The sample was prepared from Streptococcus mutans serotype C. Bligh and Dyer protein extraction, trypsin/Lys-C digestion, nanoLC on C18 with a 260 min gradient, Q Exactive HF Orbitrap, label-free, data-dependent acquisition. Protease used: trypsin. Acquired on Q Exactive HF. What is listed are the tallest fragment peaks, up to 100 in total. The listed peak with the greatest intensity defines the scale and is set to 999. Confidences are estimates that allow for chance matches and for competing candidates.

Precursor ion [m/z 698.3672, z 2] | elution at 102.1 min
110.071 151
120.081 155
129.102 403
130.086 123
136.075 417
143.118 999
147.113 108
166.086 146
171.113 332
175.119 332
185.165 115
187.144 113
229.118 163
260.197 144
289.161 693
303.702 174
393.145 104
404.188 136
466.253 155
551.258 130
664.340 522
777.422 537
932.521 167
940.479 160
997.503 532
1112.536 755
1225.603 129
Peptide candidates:
#1 GIIDGYILFDNR (prob. 99%)
Calculated mass: 1394.7194 Da
Precursor mass error: +0.3 ppm
Share of listed intensity explained: 74%
Bond coverage: 10 of 11
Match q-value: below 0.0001
Protein: ATP-dependent helicase/nuclease subunit A (addA, Q8DT76)
Taxon: Streptococcus mutans
Neutral mass: 1394.720 Da
Order not shown by the fragments: G1-I2
Peak labels:
120.081,imm F
136.075,imm Y
143.118,a2
171.113,b2
175.119,y1
229.118,internal ID
289.161,y2
404.188,y3
551.258,y4
664.340,y5
777.422,y6
940.479,y7
997.503,y8
1112.536,y9